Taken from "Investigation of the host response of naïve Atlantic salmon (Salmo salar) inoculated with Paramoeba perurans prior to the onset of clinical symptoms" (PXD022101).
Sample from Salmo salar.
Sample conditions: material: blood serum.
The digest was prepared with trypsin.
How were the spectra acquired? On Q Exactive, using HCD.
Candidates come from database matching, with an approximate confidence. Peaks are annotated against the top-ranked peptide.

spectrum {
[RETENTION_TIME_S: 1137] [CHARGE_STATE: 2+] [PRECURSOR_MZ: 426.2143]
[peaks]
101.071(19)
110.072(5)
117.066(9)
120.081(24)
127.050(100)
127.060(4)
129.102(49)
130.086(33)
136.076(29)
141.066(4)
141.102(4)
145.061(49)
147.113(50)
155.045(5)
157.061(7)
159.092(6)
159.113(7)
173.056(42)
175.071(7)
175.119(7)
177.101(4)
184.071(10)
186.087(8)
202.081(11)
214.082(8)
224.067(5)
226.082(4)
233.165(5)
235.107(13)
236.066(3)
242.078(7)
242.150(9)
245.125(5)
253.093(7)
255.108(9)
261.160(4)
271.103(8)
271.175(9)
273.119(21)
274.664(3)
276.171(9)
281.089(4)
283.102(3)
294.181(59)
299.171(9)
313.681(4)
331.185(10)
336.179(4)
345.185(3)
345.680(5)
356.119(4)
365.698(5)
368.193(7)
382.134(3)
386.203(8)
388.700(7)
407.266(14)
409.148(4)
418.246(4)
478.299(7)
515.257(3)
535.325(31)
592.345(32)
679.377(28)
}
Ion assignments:
y2 294.181
y1 147.113
y1-H2O 129.102
a2 145.061
b2 173.056
y1-NH3 130.086
y6 592.345
y5 535.325
y7 679.377
immonium F 120.081
int SGGA 273.119
y3 407.266
int SGG 202.081
y7-H2O++ 331.185
int SGG-H2O 184.071
y2-H2O 276.171
int GAL 242.150
int GGAL 299.171
int GGA 186.087
y4 478.299
b3-H2O 242.078
y8-H2O++ 388.700
int LF-CO 233.165
b2-H2O 155.045
int LF 261.160
b5-H2O 356.119
Sequence: GDSGGALFK, confident, 99%
Mods: none
Monoisotopic mass: 850.4185 Da
Error: -5.2 ppm
Share of listed intensity explained: 61%
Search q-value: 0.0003
Measured neutral mass: 850.414 Da